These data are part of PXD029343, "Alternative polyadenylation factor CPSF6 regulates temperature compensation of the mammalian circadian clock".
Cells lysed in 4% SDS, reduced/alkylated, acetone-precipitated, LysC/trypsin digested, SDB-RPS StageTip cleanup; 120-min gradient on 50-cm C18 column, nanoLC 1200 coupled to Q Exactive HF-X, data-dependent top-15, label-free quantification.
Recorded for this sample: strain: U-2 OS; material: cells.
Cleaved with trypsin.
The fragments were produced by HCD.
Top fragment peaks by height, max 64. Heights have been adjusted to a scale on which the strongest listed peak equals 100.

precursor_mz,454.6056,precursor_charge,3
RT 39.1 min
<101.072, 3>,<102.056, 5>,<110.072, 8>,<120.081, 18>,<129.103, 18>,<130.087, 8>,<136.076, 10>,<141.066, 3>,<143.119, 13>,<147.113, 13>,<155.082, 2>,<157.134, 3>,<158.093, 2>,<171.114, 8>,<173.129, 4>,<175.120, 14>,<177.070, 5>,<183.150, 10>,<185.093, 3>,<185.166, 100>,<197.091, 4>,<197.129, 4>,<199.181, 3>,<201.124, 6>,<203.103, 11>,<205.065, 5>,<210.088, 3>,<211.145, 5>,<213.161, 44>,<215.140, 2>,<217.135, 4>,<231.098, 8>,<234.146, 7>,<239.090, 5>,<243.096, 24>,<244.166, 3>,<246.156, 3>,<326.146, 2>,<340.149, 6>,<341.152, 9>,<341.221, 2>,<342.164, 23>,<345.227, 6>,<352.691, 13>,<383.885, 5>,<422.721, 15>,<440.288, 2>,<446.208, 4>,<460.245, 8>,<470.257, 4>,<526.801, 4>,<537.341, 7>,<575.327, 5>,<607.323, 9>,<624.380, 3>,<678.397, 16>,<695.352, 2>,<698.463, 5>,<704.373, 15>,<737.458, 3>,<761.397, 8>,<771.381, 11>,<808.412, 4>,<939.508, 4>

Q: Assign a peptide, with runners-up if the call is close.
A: LVPLNQNHLVSK (0.99)

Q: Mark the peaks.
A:
* 101.072 = Q immonium
* 110.072 = H immonium
* 129.103 = y1-H2O
* 130.087 = y1-NH3
* 147.113 = y1
* 185.166 = a2
* 213.161 = b2
* 215.140 = y4-NH3(2+)
* 234.146 = y2
* 383.885 = y10(3+)
* 470.257 = y8(2+)
* 526.801 = y9(2+)
* 537.341 = b5
* 575.327 = y10(2+)
* 939.508 = y8